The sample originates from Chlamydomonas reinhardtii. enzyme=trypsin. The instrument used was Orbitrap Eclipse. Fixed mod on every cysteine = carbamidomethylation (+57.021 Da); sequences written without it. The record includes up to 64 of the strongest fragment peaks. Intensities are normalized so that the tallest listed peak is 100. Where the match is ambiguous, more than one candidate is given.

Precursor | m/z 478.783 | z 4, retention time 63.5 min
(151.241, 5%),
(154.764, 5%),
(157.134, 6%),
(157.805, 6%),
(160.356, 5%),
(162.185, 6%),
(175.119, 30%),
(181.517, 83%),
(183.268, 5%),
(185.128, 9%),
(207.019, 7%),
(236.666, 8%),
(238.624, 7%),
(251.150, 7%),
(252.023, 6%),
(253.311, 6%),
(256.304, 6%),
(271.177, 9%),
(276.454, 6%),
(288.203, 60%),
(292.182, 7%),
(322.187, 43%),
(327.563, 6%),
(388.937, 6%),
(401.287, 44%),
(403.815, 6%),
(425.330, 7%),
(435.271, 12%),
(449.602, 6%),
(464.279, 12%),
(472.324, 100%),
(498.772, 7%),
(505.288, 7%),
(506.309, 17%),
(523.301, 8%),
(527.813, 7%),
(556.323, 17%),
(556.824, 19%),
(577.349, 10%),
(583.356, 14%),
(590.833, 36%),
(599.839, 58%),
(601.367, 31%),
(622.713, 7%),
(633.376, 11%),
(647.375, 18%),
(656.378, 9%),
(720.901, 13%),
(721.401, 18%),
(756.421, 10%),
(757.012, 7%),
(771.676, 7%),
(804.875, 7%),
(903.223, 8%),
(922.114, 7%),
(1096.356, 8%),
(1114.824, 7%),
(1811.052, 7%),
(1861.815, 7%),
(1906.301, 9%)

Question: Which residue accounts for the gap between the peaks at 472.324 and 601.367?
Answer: The gap comes to 129.043. The residue that fits is glutamate (E), residue mass 129.043.

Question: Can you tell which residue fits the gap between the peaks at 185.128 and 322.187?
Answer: Gap of 137.059 observed, consistent with residue mass 137.059 for histidine (H).

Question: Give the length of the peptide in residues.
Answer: The peptide is 19 residues long.

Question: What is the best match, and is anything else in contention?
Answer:
1. ALHLAAALGHVGSLEALLR | 0.99

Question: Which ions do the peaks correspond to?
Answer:
| m/z | ion |
|---|---|
| 157.134 | a2 |
| 175.119 | y1 |
| 185.128 | b2 |
| 236.666 | y4^2 |
| 251.150 | int. LH |
| 271.177 | y2-NH3 |
| 288.203 | y2 |
| 292.182 | y5-H2O^2 |
| 322.187 | b3 |
| 401.287 | y3 |
| 435.271 | b4 |
| 472.324 | y4 |
| 506.309 | b5 |
| 527.813 | b11^2 |
| 556.323 | b12^2 |
| 556.824 | b12^2 iso1 |
| 577.349 | b6 |
| 583.356 | y5-H2O |
| 590.833 | b13-H2O^2 |
| 599.839 | b13^2 |
| 601.367 | y5 |
| 647.375 | b14-H2O^2 |
| 656.378 | b14^2 |
| 720.901 | b15^2 |
| 721.401 | b15^2 iso1 |
| 756.421 | b16^2 |

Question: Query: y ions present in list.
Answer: y1, y2, y3, y4 and y5.

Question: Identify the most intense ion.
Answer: m/z 472.324, ion y4, the last 4 residues (ALLR), charge 1+.

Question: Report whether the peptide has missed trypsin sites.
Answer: None.